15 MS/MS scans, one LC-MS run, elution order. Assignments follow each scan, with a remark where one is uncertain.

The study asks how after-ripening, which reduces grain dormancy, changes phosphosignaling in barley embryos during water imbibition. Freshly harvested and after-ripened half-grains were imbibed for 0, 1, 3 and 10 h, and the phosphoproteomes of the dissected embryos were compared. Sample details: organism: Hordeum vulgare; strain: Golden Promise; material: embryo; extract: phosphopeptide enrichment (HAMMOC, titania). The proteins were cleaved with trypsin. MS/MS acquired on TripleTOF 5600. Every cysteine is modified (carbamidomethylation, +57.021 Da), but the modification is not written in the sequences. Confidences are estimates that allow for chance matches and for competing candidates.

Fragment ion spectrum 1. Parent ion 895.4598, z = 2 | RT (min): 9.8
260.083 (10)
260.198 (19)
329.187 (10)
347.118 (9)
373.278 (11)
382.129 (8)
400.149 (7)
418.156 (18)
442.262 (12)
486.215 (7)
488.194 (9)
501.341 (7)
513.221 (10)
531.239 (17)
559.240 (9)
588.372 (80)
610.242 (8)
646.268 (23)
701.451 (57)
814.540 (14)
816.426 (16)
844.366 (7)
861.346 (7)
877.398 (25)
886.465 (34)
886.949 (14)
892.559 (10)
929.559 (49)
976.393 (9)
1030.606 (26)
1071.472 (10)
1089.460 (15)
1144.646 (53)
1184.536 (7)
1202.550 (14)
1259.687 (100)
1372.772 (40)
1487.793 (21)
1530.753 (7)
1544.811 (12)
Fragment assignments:
260.20,y2
373.28,y3
501.34,y4
588.37,y5
701.45,y6
814.54,y7
929.56,y8
1030.61,y9
1144.65,y10
1259.69,y11
1372.77,y12
1487.79,y13
1544.81,y14
816.43,y15^2+
418.16,b5
531.24,b6
646.27,b7
861.35,b9
976.39,b10
1089.46,b11
1202.55,b12
1530.75,b15
400.15,b5-18
513.22,b6-18
1071.47,b11-18
1184.54,b12-18
886.47,precursor-18^2+
886.95,precursor-17^2+
347.12,internal-SSGD
442.26,internal-IISQ
Assignment: ASSGDLDNTDIISQILK
Chance of being right: 0.99
Next best: none close
PTMs: none; Calculated mass: 1788.9105 Da; Cleavages seen: 14 of 16

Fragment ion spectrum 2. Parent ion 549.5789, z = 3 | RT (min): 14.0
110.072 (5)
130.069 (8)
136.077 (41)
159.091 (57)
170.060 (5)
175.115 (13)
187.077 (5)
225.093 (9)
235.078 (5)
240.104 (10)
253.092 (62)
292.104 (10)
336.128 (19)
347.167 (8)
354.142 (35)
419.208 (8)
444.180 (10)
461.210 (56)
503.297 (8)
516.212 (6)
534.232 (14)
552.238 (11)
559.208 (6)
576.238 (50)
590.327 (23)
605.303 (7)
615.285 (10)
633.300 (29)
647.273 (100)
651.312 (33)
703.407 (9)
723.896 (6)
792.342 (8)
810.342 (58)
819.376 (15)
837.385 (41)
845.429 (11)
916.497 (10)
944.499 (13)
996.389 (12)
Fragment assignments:
175.12,y1
347.17,y3
461.21,y4
576.24,y5
647.27,y6
810.34,y7
253.09,b2
354.14,b3
552.24,b5
651.31,b6
837.39,b7
444.18,y4-17
559.21,y5-17
235.08,b2-18
336.13,b3-18
534.23,b5-18
633.30,b6-18
819.38,b7-18
110.07,imm. H
136.08,imm. Y
159.09,imm. W
Assignment: DHTPTVWYADNGDR
Chance of being right: 0.99
Next best: none close
PTMs: none; Calculated mass: 1645.7121 Da; Cleavages seen: 10 of 13
Probable second peptide in the scan: TVNRPYGGVLSGTAVR [z=3] - y5 503.30, y6 590.33, y7 703.41, b8 845.43, b9 944.50

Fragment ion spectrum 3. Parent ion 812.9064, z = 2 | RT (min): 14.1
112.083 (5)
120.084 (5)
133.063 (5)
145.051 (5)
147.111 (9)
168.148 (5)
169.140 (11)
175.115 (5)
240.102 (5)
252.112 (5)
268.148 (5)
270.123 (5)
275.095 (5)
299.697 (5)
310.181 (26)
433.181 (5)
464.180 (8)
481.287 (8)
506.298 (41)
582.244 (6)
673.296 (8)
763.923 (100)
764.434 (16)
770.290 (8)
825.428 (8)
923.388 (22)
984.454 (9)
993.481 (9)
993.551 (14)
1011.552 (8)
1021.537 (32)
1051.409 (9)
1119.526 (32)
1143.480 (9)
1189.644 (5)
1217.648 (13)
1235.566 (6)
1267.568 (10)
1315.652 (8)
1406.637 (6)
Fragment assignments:
147.11,y1
310.18,y2
506.30,y4
923.39,b9
1119.53,b11
1315.65,b13
481.29,b5-98
825.43,b9-98
1021.54,b11-98
1217.65,b13-98
763.92,precursor-98^2+
Assignment: ARAS[Phospho]LEGSAPVPVYK
Chance of being right: 0.70
Next best: ARASLEGS[Phospho]APVPVYK [0.20]

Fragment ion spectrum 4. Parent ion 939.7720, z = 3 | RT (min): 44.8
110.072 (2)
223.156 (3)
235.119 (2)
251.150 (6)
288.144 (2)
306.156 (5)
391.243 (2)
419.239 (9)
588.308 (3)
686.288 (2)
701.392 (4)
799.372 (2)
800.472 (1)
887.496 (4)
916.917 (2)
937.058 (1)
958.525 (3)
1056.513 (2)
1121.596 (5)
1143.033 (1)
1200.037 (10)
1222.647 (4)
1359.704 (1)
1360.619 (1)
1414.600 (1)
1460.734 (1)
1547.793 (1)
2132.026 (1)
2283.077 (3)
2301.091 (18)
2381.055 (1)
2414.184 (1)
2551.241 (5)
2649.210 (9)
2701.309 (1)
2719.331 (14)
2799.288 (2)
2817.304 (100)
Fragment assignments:
686.29,y6
799.37,y7
1056.51,y10
1200.04,y22^2+
2649.21,y24
306.16,b3
419.24,b4
1360.62,b13
916.92,b17^2+
2132.03,b20
588.31,y6-98
701.39,y7-98
800.47,y8-98
887.50,y9-98
958.53,y10-98
1121.60,y11-98
1222.65,y12-98
1359.70,y13-98
1460.73,y14-98
1547.79,y15-98
2301.09,y22-98
2381.06,y22-18
2414.18,y23-98
2551.24,y24-98
288.14,b3-18
391.24,a4
2817.30,precursor
223.16,internal-HL-28
235.12,internal-PH
251.15,internal-HL
110.07,imm. H
Assignment: APHLPGNQNNESTHTYASVIGSSLS[Phospho]R
Chance of being right: 0.35
Next best: APHLPGNQNNESTHTYASVIGSS[Phospho]LSR [0.35]; APHLPGNQNNESTHTYASVIGS[Phospho]SLSR [0.30]

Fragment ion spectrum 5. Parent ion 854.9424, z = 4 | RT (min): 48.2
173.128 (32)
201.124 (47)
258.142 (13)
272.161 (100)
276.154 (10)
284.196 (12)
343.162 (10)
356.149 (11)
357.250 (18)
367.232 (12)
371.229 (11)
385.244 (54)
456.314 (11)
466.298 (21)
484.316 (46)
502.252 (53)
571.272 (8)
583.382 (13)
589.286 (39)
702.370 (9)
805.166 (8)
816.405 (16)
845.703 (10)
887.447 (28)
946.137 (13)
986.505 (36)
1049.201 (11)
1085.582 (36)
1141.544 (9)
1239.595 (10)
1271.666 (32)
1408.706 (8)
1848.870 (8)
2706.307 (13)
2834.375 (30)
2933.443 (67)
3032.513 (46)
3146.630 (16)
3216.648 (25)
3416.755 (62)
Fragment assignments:
276.15,y2
502.25,y4
589.29,y5
702.37,y6
816.41,y7
887.45,y8
986.51,y9
1085.58,y10
1271.67,y11
1408.71,y12
1239.60,y21^2+
2706.31,y23
2834.38,y24
2933.44,y25
3032.51,y26
1049.20,y27^3+
3216.65,y28
201.12,b2
272.16,b3
385.24,b4
484.32,b5
583.38,b6
258.14,y2-18
571.27,y5-18
367.23,b4-18
466.30,b5-18
173.13,a2
357.25,a4
3416.76,precursor
284.20,internal-ALV
343.16,internal-VQD
Assignment: SLALVVQDIDADERVPWTHWVVANISPEEK
Chance of being right: 0.99
Next best: none close
PTMs: none; Calculated mass: 3415.7412 Da; Cleavages seen: 17 of 29

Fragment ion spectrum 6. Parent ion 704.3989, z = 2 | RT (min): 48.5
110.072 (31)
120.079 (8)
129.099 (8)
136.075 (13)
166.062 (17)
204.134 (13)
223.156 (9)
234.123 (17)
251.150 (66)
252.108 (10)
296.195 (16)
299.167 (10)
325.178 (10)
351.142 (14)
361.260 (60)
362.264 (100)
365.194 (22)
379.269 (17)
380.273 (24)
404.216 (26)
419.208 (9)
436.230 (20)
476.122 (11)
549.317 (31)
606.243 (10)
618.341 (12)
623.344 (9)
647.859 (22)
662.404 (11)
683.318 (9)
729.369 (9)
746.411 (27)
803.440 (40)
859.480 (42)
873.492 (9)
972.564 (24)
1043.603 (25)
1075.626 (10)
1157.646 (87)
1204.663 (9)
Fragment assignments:
204.13,y2
404.22,y4
618.34,y6
746.41,y7
859.48,y8
972.56,y9
1043.60,y10
1157.65,y11
647.86,y12^2+
251.15,b2
365.19,b3
436.23,b4
549.32,b5
662.40,b6
1075.63,b10
1204.66,b11
729.37,y7-17
419.21,b4-17
873.49,b8-18
223.16,a2
252.11,internal-HN
110.07,imm. H
Assignment: IHNAILQTIAEGK
Chance of being right: 0.99
Next best: none close
PTMs: none; Calculated mass: 1406.7882 Da; Cleavages seen: 10 of 12

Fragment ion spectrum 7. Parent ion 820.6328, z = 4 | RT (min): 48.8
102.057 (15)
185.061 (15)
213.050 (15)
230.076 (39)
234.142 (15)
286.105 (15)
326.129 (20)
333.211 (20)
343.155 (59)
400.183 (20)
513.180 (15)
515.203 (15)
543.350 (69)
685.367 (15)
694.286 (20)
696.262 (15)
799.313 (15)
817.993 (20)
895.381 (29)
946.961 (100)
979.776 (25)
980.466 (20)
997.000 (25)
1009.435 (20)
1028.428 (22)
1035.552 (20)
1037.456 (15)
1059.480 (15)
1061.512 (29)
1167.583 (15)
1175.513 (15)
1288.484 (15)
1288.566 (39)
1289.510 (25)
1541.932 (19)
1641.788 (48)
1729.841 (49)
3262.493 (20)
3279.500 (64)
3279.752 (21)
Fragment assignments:
234.14,y2
333.21,y3
543.35,y5
1729.84,y15
946.96,y16^2+
979.78,y26^3+
230.08,b2
343.16,b3
400.18,b4
515.20,b5
1035.55,y9-17
213.05,b2-17
326.13,b3-17
799.31,b8-18
1028.43,b10-17
3279.50,precursor
Assignment: NDLGDNTSIDNEVYSSELM[Oxidation]NEDHKPIVSK
Chance of being right: 0.90
Next best: none close
PTMs: oxidation on M19; Calculated mass: 3278.4885 Da; Cleavages seen: 9 of 28

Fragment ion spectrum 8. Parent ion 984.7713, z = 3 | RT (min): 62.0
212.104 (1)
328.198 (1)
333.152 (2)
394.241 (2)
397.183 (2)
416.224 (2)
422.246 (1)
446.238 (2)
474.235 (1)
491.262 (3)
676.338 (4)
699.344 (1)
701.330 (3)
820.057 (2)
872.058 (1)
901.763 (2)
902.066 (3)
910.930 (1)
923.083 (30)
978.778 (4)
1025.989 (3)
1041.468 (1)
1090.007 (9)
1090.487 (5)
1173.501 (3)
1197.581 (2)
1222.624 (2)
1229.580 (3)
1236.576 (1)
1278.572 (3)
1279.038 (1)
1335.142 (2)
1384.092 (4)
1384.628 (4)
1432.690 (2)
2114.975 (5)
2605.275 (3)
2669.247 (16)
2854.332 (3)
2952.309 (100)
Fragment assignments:
416.22,y4
701.33,y7
910.93,y18^2+
1041.47,y21^2+
1090.01,y22^2+
1173.50,y23^2+
1278.57,y25^2+
1384.09,y28^2+
397.18,b5
2114.98,y22-64
1229.58,y25-98^2+
2669.25,y28-98
1335.14,y28-98^2+
676.34,b8-98
978.78,precursor-18^3+
2952.31,precursor
212.10,internal-PGG
Assignment: NAPGGPLS[Phospho]PGGFSVNRPGTGGM[Oxidation]M[Oxidation]PGMPGSR
Chance of being right: 0.80
Next best: none close

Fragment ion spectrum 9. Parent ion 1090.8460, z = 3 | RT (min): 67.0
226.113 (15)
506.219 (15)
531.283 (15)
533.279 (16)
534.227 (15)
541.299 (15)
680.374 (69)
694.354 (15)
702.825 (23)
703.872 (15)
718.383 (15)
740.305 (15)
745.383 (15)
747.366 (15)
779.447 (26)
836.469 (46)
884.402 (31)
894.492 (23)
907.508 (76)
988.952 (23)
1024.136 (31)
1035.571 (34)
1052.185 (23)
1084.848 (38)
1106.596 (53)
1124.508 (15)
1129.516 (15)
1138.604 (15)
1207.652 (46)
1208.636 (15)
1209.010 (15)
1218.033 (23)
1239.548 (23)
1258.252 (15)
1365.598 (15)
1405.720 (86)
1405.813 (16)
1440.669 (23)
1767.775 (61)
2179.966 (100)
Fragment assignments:
680.37,y6
779.45,y7
836.47,y8
907.51,y9
1035.57,y10
1106.60,y11
1207.65,y12
1405.72,y14
1365.60,y26^2+
1024.14,y29^3+
541.30,b5
1218.03,b23^2+
1767.78,b17-98
884.40,b17-98^2+
1209.01,b23-18^2+
1084.85,precursor-18^3+
694.35,internal-PKDPQQ
Assignment: LSPKDPQQDETAEGSTT[Phospho]PTTAQAGVFGSLTR
Chance of being right: 0.40
Next best: LSPKDPQQDET[Phospho]AEGSTTPTTAQAGVFGSLTR [0.15]; LSPKDPQQDETAEGS[Phospho]TTPTTAQAGVFGSLTR [0.15]; LSPKDPQQDETAEGST[Phospho]TPTTAQAGVFGSLTR [0.10]

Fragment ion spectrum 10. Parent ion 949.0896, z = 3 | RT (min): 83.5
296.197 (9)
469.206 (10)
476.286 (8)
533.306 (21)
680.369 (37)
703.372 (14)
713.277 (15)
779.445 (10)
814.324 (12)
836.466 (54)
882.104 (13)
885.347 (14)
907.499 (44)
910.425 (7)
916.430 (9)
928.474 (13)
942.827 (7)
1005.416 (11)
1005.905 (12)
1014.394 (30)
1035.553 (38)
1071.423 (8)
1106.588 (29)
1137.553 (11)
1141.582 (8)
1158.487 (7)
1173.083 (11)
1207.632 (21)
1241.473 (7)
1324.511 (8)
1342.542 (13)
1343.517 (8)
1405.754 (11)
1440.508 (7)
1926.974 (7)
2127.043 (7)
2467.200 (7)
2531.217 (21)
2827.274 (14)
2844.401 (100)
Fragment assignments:
476.29,y4
533.31,y5
680.37,y6
779.45,y7
836.47,y8
907.50,y9
1035.55,y10
1106.59,y11
1207.63,y12
1405.75,y14
703.37,y14^2+
916.43,y18^2+
469.21,b4
713.28,b6
814.32,b7
885.35,b8
1014.39,b9
1071.42,b10
1440.51,b13
1241.47,b12-98
1342.54,b13-98
Assignment: DPQQDETAEGS[Phospho]TTPTTAQAGVFGSLTR
Chance of being right: 0.55
Next best: DPQQDETAEGSTT[Phospho]PTTAQAGVFGSLTR [0.25]; DPQQDETAEGST[Phospho]TPTTAQAGVFGSLTR [0.15]

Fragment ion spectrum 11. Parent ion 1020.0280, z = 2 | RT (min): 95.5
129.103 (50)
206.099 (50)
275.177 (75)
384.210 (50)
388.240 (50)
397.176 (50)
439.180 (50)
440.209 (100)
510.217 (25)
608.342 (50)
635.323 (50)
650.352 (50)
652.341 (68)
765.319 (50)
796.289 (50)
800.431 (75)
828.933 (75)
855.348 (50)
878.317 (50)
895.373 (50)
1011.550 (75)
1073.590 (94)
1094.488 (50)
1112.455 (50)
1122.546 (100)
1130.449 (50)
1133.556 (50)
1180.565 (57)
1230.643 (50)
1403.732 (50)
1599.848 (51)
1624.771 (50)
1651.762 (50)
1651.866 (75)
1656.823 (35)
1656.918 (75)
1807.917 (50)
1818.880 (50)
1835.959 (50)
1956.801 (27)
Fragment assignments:
650.35,y6
1073.59,y10
1403.73,y13
1599.85,y15
800.43,y15^2+
828.93,y16^2+
440.21,b5
1122.55,b11
1835.96,b18
129.10,y1-18
1818.88,b18-17
Assignment: [Gln->pyro-Glu]-QATVGPVNTDRPGLFDLAGK
Chance of being right: 0.90
Next best: none close
PTMs: cyclisation to pyroglutamate on the N-terminus; Calculated mass: 2038.0484 Da; Cleavages seen: 7 of 19

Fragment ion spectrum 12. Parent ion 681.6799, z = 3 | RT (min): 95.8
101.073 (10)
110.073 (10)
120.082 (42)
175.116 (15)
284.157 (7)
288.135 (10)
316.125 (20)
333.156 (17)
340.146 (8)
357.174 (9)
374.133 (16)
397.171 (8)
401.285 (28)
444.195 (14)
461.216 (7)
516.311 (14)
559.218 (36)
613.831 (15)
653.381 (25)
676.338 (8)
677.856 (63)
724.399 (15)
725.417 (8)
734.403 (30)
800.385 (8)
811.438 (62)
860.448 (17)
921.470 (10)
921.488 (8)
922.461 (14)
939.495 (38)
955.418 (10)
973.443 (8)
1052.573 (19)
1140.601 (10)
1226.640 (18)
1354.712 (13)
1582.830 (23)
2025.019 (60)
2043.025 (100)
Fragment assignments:
175.12,y1
401.29,y3
516.31,y4
653.38,y5
724.40,y6
811.44,y7
939.50,y8
1052.57,y9
1226.64,y11
613.83,y11^2+
1354.71,y13
677.86,y13^2+
734.40,y14^2+
1582.83,y15
333.16,b3
461.22,b4
921.49,y8-18
922.46,y8-17
316.13,b3-17
444.20,b4-17
559.22,b5-17
973.44,b10-18
2043.03,precursor
357.17,internal-QDL
110.07,imm. H
120.08,imm. F
Assignment: QGFQDLGASSLQSAHDLLR
Chance of being right: 0.99
Next best: none close
PTMs: none; Calculated mass: 2042.0181 Da; Cleavages seen: 13 of 18

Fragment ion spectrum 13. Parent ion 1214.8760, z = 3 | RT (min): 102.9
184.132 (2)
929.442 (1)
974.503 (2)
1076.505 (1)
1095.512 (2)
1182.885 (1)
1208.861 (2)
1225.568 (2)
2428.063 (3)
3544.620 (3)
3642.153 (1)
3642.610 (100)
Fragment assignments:
974.50,y10
1076.51,y22^2+
1225.57,y25^2+
929.44,b9
1095.51,b11-98
1208.86,precursor-18^3+
3642.61,precursor
Assignment: TTDASPAREPS[Phospho]PSNPAHAGASSEQQNPSTGAETVGR
Chance of being right: 0.55
Next best: none close

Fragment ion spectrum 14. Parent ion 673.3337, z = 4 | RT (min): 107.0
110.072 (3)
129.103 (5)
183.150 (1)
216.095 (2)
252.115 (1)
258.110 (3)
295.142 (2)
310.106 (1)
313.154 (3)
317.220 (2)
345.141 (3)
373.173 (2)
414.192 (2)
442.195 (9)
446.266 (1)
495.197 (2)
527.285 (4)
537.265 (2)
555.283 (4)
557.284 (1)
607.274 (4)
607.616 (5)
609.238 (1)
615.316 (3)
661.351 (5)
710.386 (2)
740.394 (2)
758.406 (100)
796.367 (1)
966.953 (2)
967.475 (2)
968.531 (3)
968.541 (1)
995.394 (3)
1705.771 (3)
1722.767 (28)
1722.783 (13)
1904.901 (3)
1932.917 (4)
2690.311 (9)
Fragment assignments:
317.22,y3
446.27,y4
661.35,y6
758.41,y7
968.54,y9
373.17,b3
615.32,b6
1722.77,b16
607.27,b17^3+
1932.92,b18
966.95,b18^2+
129.10,y1-18
557.28,y5-17
740.39,y7-18
710.39,b7-18
967.48,b9-18
796.37,b15-17^2+
1705.77,b16-17
1904.90,a18
2690.31,precursor
258.11,internal-EQ
345.14,internal-SQE
442.20,internal-PSQE
555.28,internal-PSQEL
110.07,imm. H
Assignment: KEDGGKIEQENHGDANPLPSQELGK
Chance of being right: 0.90
Next best: none close
PTMs: none; Calculated mass: 2689.2944 Da; Cleavages seen: 8 of 24

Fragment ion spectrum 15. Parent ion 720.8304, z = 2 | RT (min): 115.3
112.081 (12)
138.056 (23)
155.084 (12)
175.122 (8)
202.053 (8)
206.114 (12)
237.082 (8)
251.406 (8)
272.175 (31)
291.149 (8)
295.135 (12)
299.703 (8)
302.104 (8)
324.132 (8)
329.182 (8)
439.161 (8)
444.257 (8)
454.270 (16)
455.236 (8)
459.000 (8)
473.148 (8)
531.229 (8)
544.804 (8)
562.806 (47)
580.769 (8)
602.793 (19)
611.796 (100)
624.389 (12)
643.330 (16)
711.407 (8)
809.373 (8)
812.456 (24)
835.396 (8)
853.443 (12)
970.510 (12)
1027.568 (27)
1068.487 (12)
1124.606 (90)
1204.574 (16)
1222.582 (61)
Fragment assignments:
175.12,y1
272.18,y2
1222.58,y12
611.80,y12^2+
531.23,b6
454.27,y4-98
624.39,y6-98
711.41,y7-98
812.46,y8-98
1027.57,y11-98
1124.61,y12-98
1204.57,y12-18
562.81,y12-98^2+
602.79,y12-18^2+
155.08,b2-64
Assignment: AM[Oxidation]PGGTTSGIIS[Phospho]PR
Chance of being right: 0.90
Next best: none close
PTMs: oxidation on M2 and phosphorylation on S12; Calculated mass: 1439.6480 Da; Cleavages seen: 4 of 13